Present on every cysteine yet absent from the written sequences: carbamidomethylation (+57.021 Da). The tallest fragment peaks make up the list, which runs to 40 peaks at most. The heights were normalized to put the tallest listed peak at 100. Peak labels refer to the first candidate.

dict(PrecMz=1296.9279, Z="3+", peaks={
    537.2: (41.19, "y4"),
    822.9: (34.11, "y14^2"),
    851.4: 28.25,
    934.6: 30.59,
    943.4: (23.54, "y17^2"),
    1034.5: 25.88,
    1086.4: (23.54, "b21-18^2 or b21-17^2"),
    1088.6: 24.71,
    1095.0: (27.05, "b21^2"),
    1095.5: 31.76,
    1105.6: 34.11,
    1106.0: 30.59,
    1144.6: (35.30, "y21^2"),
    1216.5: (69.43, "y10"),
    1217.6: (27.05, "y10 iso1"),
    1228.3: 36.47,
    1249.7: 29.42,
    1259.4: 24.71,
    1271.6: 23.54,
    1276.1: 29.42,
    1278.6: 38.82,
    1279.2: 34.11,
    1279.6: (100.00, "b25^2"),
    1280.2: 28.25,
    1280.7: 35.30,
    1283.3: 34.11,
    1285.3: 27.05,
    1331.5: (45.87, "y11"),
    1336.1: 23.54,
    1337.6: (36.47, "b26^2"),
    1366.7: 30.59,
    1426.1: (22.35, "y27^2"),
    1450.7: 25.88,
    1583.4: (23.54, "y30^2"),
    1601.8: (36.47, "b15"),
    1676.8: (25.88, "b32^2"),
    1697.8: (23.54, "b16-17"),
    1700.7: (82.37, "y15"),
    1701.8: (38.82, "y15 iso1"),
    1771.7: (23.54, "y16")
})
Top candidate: FADENFTLTHTGPGILSMANAGPNTN[Deamidated]GSQFFICTEK - 0.75 or FADENFTLTHTGPGILSMANAGPNTNGSQ[Deamidated]FFICTEK - 0.05

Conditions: The sample was digested using trypsin. The fragment scans are low resolution (about ±0.5 m/z).